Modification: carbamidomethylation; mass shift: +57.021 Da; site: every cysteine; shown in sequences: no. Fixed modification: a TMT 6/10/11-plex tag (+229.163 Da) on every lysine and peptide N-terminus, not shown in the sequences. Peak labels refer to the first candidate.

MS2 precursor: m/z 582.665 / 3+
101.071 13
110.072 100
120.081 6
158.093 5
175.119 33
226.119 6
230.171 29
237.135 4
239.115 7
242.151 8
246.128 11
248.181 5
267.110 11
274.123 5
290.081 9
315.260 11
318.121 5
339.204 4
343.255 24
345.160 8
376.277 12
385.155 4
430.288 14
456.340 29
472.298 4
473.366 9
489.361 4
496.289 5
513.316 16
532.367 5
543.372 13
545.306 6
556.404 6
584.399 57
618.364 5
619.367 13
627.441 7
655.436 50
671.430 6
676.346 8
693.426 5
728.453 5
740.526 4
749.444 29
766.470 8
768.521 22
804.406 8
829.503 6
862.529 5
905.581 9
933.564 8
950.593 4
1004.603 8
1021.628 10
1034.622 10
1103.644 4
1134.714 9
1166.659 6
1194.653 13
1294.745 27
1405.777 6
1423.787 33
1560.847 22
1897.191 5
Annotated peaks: y1 +R 175.119, y4 +IQE 545.306, y5 +M 676.346, y6 +Q 804.406, b2 +SL 430.288, b3 +L 543.372, b4 +Q 671.430, b5 +G 728.453, b6 +T 829.503, y1-NH3 158.093, imm. Q 101.071, whole tag 230.171
Best match: SLLQGTIQMIQER
Probability: 0.90
Mods: only the fixed ones
Chemical formula: C72[13C]4H133N20[15N]O23S
Monoisotopic mass: 1744.9708 Da
Explained intensity: 17%
Cleavages seen: 9 of 12
Source protein: Cell surface hyaluronidase CEMIP2 (CEMIP2, Q9UHN6)
Position in protein: 321-333
Species: Homo sapiens
Residues whose order the peaks leave open: S1-L2, I10-E12

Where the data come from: Taxonomy: Homo sapiens. The proteins were cleaved with trypsin. Which instrument? Q Exactive HF-X. The software merged each recognised isotope cluster into one peak at charge 1.